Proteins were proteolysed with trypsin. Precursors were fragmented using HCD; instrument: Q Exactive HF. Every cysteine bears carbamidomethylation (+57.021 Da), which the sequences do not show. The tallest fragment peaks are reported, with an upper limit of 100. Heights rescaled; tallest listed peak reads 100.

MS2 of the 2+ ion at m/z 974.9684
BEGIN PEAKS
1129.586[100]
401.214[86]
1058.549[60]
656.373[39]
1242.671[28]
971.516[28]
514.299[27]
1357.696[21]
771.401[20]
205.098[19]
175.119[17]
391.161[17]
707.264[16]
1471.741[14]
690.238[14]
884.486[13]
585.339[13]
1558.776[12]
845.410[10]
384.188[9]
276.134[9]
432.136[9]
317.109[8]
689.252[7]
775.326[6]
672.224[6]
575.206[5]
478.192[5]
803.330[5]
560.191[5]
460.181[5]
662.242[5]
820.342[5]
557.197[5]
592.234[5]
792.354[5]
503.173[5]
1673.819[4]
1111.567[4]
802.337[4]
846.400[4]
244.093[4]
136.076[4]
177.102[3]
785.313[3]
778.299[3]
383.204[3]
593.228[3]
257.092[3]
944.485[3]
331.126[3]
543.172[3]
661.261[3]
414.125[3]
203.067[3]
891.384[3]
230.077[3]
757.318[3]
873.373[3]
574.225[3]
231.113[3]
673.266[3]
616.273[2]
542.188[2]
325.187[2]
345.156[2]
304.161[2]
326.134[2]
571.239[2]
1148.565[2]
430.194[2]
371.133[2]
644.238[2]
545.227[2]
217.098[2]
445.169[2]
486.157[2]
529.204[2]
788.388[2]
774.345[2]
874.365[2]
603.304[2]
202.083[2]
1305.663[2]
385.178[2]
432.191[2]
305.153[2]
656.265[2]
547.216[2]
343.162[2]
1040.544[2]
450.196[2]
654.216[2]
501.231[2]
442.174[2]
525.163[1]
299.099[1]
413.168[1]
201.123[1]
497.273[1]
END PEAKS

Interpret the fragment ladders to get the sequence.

Given a precursor m/z of 974.9684 and a charge of 2+, the neutral mass equals 1947.922 Da.

y fragments, read from the C-terminus, starting with one water and one proton (19.018):
y1 175.119: +156.101 = R
y2 304.161: +129.042 = E
y3 401.214: +97.053 = P
y4 514.299: +113.085 = L/I
y5 585.339: +71.040 = A
y6 656.373: +71.034 = A
y7 771.401: +115.028 = D
y8 884.486: +113.085 = L/I
y9 971.516: +87.030 = S
y10 1058.549: +87.033 = S
y11 1129.586: +71.037 = A
y12 1242.671: +113.085 = L/I
y13 1357.696: +115.025 = D
y14 1471.741: +114.045 = N
y15 1558.776: +87.035 = S
Gap between the last y ion and the whole peptide (MH+): 390.15 = a gap (residues unknown)

b ions, from the N-terminus, starting at a proton (1.007):
b2 205.098: +204.091 = a gap consistent with F + G
b3 276.134: +71.036 = A
b4 391.161: +115.027 = D
b5 478.192: +87.031 = S
b6 592.234: +114.042 = N
b7 707.264: +115.030 = D
b8 820.342: +113.078 = L/I
b9 891.384: +71.042 = A

These singly charged ions give only part of the sequence: <gap 204.091>ADSNDLASSLDAALPER. Mass does not tell L from I, so L stands for either.

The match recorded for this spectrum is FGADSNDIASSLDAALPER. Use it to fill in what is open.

- FG: calculated 204.090, observed 204.091
Its calculated mass is 1947.917 Da, and the precursor gives 1947.922.

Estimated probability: 99%
Ions assigned:
- 175.119: y1
- 304.161: y2
- 401.214: y3
- 514.299: y4
- 585.339: y5
- 656.373: y6
- 771.401: y7
- 884.486: y8
- 971.516: y9
- 1058.549: y10
- 1129.586: y11
- 1242.671: y12
- 1357.696: y13
- 1471.741: y14
- 1558.776: y15
- 205.098: b2
- 276.134: b3
- 391.161: b4
- 478.192: b5
- 592.234: b6
- 707.264: b7
- 820.342: b8
- 891.384: b9
- 383.204: y3-H2O
- 384.188: y3-NH3
- 497.273: y4-NH3
- 1040.544: y10-H2O
- 1111.567: y11-H2O
- 460.181: b5-H2O
- 574.225: b6-H2O
- 575.206: b6-NH3
- 689.252: b7-H2O
- 690.238: b7-NH3
- 802.337: b8-H2O
- 873.373: b9-H2O
- 874.365: b9-NH3
- 177.102: a2
- 450.196: a5
- 792.354: a8
- 201.123: internal SL
- 202.083: internal SN
- 203.067: internal DS
- 230.077: internal ND
- 244.093: internal GAD
- 299.099: internal DSN-H2O
- 317.109: internal DSN
- 331.126: internal GADS
- 343.162: internal NDI
- 430.194: internal SNDI
- 432.136: internal DSND